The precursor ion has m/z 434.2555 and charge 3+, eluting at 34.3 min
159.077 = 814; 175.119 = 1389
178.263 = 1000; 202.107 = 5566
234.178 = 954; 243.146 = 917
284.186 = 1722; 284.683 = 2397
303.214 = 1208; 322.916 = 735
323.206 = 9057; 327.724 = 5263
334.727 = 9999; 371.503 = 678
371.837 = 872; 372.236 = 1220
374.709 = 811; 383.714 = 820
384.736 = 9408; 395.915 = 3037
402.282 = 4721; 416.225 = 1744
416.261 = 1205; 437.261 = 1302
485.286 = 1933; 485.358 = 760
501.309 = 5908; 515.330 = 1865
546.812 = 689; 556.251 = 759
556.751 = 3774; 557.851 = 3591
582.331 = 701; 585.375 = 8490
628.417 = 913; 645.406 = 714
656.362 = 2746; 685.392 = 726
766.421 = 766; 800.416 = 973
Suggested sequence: DAIKLDSGVVKR
Estimated confidence: 90%
Formula: C56H101N17O18; Theoretical neutral mass: 1299.7510 Da; Error: -4.9 ppm; Intensity explained: 36%; Bond coverage: 9 of 11; Source protein: Serine/threonine-protein kinase DCLK1 (DCLK1, O15075); Species: Homo sapiens; Order not shown by the fragments: L5-D6, S7-G8
Labelled peaks: y6^2 (323.206) | y9^2 (501.309) | y3 (402.282) | y10^2 (557.851) | y11^3 (395.915) | b6 (656.362) | y1 (175.119) | y8^2 (437.261) | y10^3 (372.236) | y2 (303.214) | b8 (800.416) | a2 (159.077) | y6 (645.406)

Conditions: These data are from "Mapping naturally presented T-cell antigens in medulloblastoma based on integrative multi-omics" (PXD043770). Organism of origin: Homo sapiens. Conditions of this sample: material: brain tumor tissue; clinical group: medulloblastoma; extract: HLA class I immunoprecipitation (W6/32). The peptides were measured without protease digestion. MS/MS on Orbitrap Fusion Lumos, fragmentation by CID.